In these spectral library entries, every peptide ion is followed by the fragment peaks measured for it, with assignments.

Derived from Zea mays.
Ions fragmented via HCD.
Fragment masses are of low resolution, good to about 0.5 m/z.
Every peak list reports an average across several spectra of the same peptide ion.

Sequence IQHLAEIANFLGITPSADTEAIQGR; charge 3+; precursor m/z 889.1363
<peaks>
[186.2] 0.04
[272.2] 0.09
[472.4] 0.03
[473.4] 0.07 "y4"
[504.4] 0.04
[569.5] 0.09 "b10++"
[573.0] 0.22 "y11++"
[589.5] 0.04
[603.6] 0.05
[623.6] 0.11 "y12++"
[672.4] 0.03
[692.5] 0.13 "b6"
[693.6] 0.05 "b6 isotope"
[775.5] 0.07
[805.5] 0.12 "b7"
[858.3] 0.03
[876.6] 0.10 "b8"
[946.7] 0.03 "b18++"
[960.6] 0.17 "y9"
[990.6] 0.14 "b9"
[991.6] 0.08 "b9 isotope"
[1047.6] 0.14 "y10"
[1048.6] 0.08 "y10 isotope"
[1126.6] 0.04 "y11-H2O"
[1137.7] 0.16 "b10"
[1138.7] 0.10 "b10 isotope"
[1139.7] 0.03
[1142.7] 0.05
[1143.7] 0.08
[1144.6] 1.00 "y11"
[1145.6] 0.47 "y11 isotope"
[1177.7] 0.03
[1201.7] 0.05
[1245.7] 0.26 "y12"
[1246.7] 0.15 "y12 isotope"
[1307.8] 0.13 "b12"
[1308.8] 0.09 "b12 isotope"
[1415.8] 0.14 "y14"
[1416.8] 0.09 "y14 isotope"
[1420.9] 0.04 "b13"
</peaks>
Conf.: confident

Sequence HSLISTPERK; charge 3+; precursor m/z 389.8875
<peaks>
[129.6] 0.15
[143.1] 0.08
[147.2] 0.08 "y1"
[173.2] 0.10
[175.1] 0.24
[201.2] 0.10
[207.2] 0.10 "b2-H2O"
[212.2] 0.07
[225.1] 0.71 "b2"
[226.2] 0.10
[227.2] 0.09
[229.0] 0.08
[231.0] 0.16
[265.3] 0.25 "y4++"
[269.3] 0.07
[286.2] 0.14 "y2-NH3"
[290.2] 0.44
[302.2] 0.14
[303.2] 0.17 "y2"
[304.2] 0.14
[320.3] 0.15 "b6++ or b3-H2O"
[332.6] 0.07
[338.3] 0.55 "b3"
[339.3] 0.07
[383.3] 0.10
[384.3] 0.08
[401.3] 0.64
[402.3] 0.10
[423.3] 0.09 "a4"
[432.3] 0.22 "y3"
[433.3] 0.09
[451.3] 0.22 "b4"
[502.4] 0.16 "b9-H2O++"
[512.4] 0.12 "y4-NH3"
[520.3] 0.27 "b5-H2O"
[529.4] 1.00 "y4"
[530.4] 0.18 "y4 isotope"
[630.4] 0.07 "y5"
[681.5] 0.07
[717.5] 0.12 "y6"
</peaks>
Conf.: confident